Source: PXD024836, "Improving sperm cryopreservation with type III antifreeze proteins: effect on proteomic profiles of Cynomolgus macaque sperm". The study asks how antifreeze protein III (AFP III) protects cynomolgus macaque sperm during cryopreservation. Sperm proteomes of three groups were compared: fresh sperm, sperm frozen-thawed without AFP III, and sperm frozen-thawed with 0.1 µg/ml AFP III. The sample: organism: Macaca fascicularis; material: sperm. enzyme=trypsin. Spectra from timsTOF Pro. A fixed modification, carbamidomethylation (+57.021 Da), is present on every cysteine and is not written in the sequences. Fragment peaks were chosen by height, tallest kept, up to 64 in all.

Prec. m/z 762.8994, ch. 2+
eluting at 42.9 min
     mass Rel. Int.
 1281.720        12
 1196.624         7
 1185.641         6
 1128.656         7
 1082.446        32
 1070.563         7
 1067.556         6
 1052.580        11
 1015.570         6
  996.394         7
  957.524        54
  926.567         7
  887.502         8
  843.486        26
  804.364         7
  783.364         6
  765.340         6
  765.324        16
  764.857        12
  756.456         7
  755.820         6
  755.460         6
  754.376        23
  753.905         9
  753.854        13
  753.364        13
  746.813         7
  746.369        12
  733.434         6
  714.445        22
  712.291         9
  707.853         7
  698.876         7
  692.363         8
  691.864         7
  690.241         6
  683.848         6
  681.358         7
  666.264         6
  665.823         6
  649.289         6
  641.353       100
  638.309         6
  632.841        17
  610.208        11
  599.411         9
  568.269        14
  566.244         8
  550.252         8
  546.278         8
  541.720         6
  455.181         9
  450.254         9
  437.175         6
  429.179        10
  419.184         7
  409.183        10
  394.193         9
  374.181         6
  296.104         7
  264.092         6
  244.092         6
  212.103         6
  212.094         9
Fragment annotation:
599.41: y5
714.45: y6 +D
843.49: y7 +E
957.52: y8 +N
1281.72: y11 +PNL
641.35: y11++
244.09: b2 +EN
455.18: b4 +PN
568.27: b5 +L
632.84: y11-NH3++
437.18: b4-H2O
550.25: b5-H2O
753.91: parent-H2O++
754.38: parent-NH3++
Sequences that fit: {"ENPNLNEDVVLIR": "90%"}
Matched intensity: 43%
Precursor neutral mass: 1523.784 Da